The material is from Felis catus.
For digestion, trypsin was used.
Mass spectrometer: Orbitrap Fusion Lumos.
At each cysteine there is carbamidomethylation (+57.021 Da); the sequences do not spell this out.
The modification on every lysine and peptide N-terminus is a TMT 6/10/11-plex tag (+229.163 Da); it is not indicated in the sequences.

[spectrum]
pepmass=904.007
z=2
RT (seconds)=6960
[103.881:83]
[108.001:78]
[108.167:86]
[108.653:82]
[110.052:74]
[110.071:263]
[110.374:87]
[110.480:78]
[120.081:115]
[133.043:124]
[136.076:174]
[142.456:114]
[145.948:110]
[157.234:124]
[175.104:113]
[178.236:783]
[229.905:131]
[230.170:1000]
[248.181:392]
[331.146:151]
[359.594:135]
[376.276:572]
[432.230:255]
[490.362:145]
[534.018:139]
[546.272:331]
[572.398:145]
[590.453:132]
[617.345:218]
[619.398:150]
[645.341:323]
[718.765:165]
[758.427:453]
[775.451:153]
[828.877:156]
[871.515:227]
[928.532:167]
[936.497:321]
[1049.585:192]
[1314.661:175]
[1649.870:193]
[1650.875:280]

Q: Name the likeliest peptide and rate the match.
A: SDNVLLGMEGSVK, probability 99%

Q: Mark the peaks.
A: 376.276 (y1), 619.398 (y4), 936.497 (y7), 1049.585 (y8), 432.230 (b2), 546.272 (b3), 645.341 (b4), 758.427 (b5), 871.515 (b6), 928.532 (b7), 1314.661 (b11-H2O), 617.345 (a4), 230.170 (whole tag)